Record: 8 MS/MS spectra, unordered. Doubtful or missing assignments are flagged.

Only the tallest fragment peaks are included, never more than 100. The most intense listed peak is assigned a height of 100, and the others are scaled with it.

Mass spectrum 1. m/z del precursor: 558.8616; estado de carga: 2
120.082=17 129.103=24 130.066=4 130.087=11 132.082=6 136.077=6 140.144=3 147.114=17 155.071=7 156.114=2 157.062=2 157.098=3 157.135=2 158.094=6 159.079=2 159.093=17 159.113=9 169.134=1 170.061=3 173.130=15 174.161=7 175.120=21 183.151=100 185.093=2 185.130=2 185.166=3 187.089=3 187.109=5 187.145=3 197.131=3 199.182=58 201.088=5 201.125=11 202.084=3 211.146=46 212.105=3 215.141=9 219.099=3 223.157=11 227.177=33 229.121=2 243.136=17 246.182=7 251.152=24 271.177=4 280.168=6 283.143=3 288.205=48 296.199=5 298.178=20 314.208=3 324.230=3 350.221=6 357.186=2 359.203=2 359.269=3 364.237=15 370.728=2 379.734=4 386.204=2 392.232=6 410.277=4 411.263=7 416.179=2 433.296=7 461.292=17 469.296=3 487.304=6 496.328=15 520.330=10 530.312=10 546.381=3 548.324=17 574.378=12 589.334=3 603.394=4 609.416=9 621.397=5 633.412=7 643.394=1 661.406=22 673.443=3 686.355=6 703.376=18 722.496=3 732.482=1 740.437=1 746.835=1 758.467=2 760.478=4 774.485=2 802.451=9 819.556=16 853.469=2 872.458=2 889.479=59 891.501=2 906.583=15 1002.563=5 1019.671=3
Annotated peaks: y1 +K = 147.114, y2 +V = 246.182, y3 +I = 359.269, y4 +H = 496.328, y5 +L = 609.416, y6 +I = 722.496, y7 +P = 819.556, y7²⁺ = 410.277, y8 +S = 906.583, y9 +L = 1019.671, b2 +PL = 211.146, b3 +S = 298.178, b6 +PIL = 621.397, b7 +H = 758.467, b7²⁺ = 379.734, y1-H2O = 129.103, y1-NH3 = 130.087, b3-H2O = 280.168, b6-H2O = 603.394, b7-H2O²⁺ = 370.728, a2 = 183.151, int(PIL) = 324.230, int(HIV) = 350.221, int(ILH) = 364.237, int(LSPI) = 411.263, int(PILH) = 461.292, int(PILHI) = 574.378, int(PILHIV) = 673.443
Top candidate: PLSPILHIVK (99%)
PTMs: none
Error: +1.8 ppm
From protein: Protein transport protein Sec24B (SEC24B, O95487)
Measured neutral mass: 1115.709 Da
Residues whose order the peaks leave open: none

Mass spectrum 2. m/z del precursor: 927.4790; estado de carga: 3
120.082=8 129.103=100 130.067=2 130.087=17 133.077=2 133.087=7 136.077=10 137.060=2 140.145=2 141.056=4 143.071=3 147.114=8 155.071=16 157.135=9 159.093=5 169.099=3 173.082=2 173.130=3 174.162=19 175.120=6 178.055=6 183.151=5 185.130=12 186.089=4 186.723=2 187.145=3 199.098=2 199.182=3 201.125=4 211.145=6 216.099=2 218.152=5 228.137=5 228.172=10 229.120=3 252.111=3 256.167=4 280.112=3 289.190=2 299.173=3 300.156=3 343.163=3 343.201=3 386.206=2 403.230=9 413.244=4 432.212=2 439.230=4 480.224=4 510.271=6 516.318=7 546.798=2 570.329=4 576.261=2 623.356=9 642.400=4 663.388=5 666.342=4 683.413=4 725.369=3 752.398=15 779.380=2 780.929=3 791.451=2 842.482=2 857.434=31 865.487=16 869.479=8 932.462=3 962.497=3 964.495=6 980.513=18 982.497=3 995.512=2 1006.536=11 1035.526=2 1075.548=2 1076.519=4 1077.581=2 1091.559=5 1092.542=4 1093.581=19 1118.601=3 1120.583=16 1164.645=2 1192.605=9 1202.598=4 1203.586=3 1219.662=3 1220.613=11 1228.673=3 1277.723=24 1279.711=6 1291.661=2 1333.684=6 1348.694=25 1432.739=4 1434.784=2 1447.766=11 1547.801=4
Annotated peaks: none made
Top candidate: none found
Measured neutral mass: 2779.415 Da

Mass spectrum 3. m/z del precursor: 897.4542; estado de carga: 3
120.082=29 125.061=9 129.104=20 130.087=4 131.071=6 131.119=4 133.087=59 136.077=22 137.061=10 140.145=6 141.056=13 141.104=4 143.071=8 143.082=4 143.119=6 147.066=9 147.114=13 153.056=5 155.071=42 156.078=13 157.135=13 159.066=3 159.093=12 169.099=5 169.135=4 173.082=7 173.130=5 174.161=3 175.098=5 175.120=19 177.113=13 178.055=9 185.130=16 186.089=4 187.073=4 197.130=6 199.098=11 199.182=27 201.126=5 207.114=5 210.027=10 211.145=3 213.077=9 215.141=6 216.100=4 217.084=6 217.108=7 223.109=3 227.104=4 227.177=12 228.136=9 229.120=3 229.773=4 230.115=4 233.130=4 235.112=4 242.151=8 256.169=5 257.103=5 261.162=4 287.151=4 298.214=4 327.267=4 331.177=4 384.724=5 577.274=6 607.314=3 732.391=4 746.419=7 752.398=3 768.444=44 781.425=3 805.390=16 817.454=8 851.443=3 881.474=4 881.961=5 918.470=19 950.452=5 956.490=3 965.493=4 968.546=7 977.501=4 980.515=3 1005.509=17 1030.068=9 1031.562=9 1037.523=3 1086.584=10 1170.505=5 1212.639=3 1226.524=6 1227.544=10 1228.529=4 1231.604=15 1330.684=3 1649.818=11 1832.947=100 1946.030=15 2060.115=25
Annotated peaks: y1 +R = 175.120, y7 = 768.444, y7²⁺ = 384.724, y11 = 1212.639, b7 = 805.390, b8 +L = 918.470, b9 +S = 1005.509, b11 +PE = 1231.604, b12 +V = 1330.684, Imm-F = 120.082
Top candidate: RVTFGEDLSPEVFDESLPANTPLR as its M+1 isotope (90%)
PTMs: none
From protein: Cell division cycle-associated protein 2 (CDCA2, Q69YH5)
Measured neutral mass: 2689.341 Da (M+1 peak)
Residues whose order the peaks leave open: R1-D7, P10-E11, D14-L17, P18-L23

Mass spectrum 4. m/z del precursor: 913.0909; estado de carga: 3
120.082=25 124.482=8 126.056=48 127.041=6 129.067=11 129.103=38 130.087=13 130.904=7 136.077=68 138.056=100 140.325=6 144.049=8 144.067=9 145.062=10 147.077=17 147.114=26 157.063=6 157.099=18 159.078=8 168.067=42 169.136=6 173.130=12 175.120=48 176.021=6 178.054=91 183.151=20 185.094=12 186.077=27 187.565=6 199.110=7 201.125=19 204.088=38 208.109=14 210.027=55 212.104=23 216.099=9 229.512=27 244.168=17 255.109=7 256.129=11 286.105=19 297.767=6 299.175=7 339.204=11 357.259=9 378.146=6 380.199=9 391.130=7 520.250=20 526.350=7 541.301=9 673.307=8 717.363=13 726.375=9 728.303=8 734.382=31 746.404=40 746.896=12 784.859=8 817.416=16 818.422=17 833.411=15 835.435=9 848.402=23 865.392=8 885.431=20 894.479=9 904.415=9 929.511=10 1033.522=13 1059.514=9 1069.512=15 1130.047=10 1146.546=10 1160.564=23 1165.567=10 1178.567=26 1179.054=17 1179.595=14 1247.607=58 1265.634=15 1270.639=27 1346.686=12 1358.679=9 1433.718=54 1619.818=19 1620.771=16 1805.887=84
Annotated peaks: y1 +R = 175.120, y6 = 520.250, y8 +TI = 734.382, y9 +T = 835.435, y11 +SH = 1059.514, y12 +T = 1160.564, y13 +S = 1247.607, y14 +V = 1346.686, y15 +S = 1433.718, y15²⁺ = 717.363, y17 +SV = 1619.818, y5-H2O²⁺ = 208.109, y9-H2O = 817.416, y9-NH3 = 818.422, y24-NH3²⁺ = 1165.567
Top candidate: RM[Oxidation]SGEC[Carbamidomethyl]APNVSVSVSTSHTTISGGGSR (85%); else another sequence or form (15%)
PTMs: oxidation on M2 and carbamidomethylation on C6
Error: -1.7 ppm
From protein: Keratin, type II cytoskeletal 1 (KRT1, P04264)
Measured neutral mass: 2736.251 Da
Peptide ends: one end was not made by the enzyme
Residues whose order the peaks leave open: R1-V10, S11-V12, S17-H18, T20-I21, S22-S26

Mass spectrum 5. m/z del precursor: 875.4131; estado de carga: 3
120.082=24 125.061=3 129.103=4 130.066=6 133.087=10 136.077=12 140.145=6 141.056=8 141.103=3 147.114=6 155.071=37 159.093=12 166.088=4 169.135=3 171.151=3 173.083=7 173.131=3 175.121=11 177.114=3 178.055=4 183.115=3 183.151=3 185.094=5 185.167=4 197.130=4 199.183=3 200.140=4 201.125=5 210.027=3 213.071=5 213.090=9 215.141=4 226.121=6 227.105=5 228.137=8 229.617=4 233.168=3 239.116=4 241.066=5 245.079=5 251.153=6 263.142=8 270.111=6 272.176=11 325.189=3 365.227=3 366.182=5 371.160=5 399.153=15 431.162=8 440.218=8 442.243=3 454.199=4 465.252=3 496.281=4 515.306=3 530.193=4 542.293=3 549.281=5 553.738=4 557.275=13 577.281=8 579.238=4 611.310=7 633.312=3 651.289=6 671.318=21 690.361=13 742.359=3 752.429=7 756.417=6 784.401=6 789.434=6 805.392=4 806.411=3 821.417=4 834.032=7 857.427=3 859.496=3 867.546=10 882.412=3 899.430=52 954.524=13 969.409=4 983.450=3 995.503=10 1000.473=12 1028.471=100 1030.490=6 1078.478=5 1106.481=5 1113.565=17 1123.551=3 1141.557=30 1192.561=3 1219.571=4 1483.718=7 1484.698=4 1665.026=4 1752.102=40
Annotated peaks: y1 +F = 166.088, y4 +HLV = 515.306, y8 = 954.524, y13 = 1483.718, y13²⁺ = 742.359, b4 = 442.243, b5 +D = 557.275, b6 +N = 671.318, b7 +L = 784.401, b8 +D = 899.430, b9 +E = 1028.471, b10 +I = 1141.557, b8-NH3 = 882.412, b10-H2O = 1123.551, a9 = 1000.473, a10 = 1113.565, int(PDG) = 270.111, int(PQV) = 325.189, int(DHL) = 366.182, int(PDGE) = 399.153, int(PQVD) = 440.218, int(VDHL) = 465.252, int(PDGEM) = 530.193, int(PQVDH) = 577.281, int(PQVDHL) = 690.361, Imm-F = 120.082
Top candidate: RGIDDNLDEIPDGEMPQVDHLVF (90%)
PTMs: none
Error: -1.9 ppm
From protein: SEC23-interacting protein (SEC23IP, Q9Y6Y8)
Measured neutral mass: 2623.217 Da
Peptide ends: one end was not made by the enzyme
Residues whose order the peaks leave open: R1-D4, P11-M15, P16-D19, H20-V22

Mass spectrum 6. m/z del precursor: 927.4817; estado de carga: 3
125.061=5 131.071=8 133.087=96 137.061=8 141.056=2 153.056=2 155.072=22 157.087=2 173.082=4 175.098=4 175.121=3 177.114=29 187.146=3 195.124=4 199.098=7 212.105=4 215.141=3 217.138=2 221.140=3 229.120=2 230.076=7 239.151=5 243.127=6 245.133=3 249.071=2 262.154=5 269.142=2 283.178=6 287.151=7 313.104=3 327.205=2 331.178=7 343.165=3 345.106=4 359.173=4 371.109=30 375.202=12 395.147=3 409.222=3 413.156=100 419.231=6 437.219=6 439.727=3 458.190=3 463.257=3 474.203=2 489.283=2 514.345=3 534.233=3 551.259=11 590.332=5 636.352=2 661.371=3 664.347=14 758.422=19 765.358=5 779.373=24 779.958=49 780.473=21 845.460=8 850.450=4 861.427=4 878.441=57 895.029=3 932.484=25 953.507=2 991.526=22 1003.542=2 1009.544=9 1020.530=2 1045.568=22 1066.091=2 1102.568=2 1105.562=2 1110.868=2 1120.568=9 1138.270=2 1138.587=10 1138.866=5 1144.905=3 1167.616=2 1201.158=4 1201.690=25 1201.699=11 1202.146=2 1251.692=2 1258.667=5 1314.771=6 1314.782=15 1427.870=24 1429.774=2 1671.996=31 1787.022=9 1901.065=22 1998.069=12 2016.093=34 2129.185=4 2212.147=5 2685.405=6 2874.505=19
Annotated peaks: y1 +R = 175.121, y2 +S = 262.154, y6²⁺ = 375.202, y7 +E = 878.441, y7²⁺ = 439.727, y8 +L = 991.526, y9 +Q[Deamidated] = 1120.568, y7-NH3 = 861.427, y9-H2O = 1102.568
Top candidate: GVPLHC[Carbamidomethyl]LHGLRGIYSQ[Deamidated]LETLIC[Carbamidomethyl]SR (20%); else GVPLHC[Carbamidomethyl]LHGLRGIYSQLETLIC[Carbamidomethyl]SR as its M+1 isotope (20%); else another sequence or form (60%)
Either deamidation, or the instrument picked a heavier isotope.
Measured neutral mass: 2779.423 Da

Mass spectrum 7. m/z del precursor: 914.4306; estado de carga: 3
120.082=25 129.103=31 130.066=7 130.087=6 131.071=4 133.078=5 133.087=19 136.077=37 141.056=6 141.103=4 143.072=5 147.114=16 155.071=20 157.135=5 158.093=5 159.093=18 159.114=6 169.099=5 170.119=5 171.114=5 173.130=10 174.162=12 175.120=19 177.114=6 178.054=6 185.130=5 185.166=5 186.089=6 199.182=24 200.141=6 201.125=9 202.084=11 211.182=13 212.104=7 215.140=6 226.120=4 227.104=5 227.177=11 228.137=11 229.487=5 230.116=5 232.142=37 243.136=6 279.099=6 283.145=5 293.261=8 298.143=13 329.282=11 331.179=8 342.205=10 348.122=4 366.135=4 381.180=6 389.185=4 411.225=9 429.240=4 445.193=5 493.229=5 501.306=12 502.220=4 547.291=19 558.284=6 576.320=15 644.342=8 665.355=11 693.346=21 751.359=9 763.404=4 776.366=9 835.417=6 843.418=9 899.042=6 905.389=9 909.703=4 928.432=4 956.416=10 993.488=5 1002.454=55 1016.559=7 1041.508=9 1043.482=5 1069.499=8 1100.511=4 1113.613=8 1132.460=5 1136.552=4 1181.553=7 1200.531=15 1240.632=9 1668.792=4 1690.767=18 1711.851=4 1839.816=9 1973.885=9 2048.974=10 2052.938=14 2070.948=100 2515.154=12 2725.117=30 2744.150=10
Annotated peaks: y1 +R = 175.120, y2 +G = 232.142, y5 +TVD = 547.291, y7 +ND = 776.366, y8 +E = 905.389, y9 +P = 1002.454, y10²⁺ +I = 558.284, y16 = 1668.792, y19 +PGE[Cation:Na] = 1973.885, y20 +P = 2070.948, y21²⁺ +E = 1100.511, y23²⁺ +SL = 1200.531, y24 +D = 2515.154, b2 +LL = 227.177, b3 +D = 342.205, b4 +S = 429.240, y1-NH3 = 158.093, y20-H2O = 2052.938, b4-H2O = 411.225, a2 = 199.182, int(EPPG) = 381.180
Top candidate: LLDSLEPPGEPGPSTNIPENDTVDGR plus a sodium ion in place of a proton (+21.982 Da), site not determined (90%)
From protein: Protein TFG (TFG, Q92734)
Measured neutral mass: 2740.270 Da

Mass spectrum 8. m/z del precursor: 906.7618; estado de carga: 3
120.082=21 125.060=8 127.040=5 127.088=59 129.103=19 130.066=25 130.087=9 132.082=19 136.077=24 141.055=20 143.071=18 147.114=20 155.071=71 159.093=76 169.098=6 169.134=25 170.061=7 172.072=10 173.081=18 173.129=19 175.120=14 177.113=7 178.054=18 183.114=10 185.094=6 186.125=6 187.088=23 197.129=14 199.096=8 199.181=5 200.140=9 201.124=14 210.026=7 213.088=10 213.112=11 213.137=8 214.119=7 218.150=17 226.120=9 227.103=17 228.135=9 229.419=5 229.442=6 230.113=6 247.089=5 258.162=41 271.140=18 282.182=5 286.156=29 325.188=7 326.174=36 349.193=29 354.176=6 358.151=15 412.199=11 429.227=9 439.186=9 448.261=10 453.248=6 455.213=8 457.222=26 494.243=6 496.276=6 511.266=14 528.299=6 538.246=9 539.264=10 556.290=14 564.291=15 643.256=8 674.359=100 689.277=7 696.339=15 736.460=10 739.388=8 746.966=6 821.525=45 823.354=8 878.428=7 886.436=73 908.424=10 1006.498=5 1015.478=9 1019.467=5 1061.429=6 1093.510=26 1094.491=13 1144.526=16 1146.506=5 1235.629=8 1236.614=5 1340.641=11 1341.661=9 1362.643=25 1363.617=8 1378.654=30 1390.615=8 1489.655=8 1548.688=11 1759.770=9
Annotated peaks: y1 +K = 147.114, y2 +A = 218.150, y3 +M = 349.193, y4 +V = 448.261, y6 +PE = 674.359, y8 +PD = 886.436, y9 +E = 1015.478, y10 +E = 1144.526, y12 +PV = 1340.641, y14 +AD[Cation:Na] = 1548.688, b2 +VW = 286.156, b4 +GN = 457.222, b5 +V = 556.290, b12 = 1378.654, y1-H2O = 129.103, y1-NH3 = 130.087, y2-H2O = 200.140, y2-NH3 = 201.124, b5-NH3 = 539.264, b7-NH3 = 739.388, a2 = 258.162, a4 = 429.227, a5 = 528.299, int(GNV) = 271.140, int(PVE) = 326.174, int(WGN) = 358.151, int(EPDP) = 439.186, int(PVEE) = 455.213, Imm-W = 159.093
Top candidate: VWGNVVTVEWADPVEEPDPEVMAK, carrying a sodium ion in place of a proton (+21.982 Da) at an undetermined site (90%)
From protein: Heterogeneous nuclear ribonucleoprotein R (HNRNPR, O43390)
Measured neutral mass: 2717.264 Da

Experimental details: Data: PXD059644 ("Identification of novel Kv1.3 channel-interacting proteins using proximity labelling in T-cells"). The sample originates from Homo sapiens. For digestion, trypsin was used. Mass spectrometer used: Q Exactive. Note that fragments of known charge are reported as if singly charged.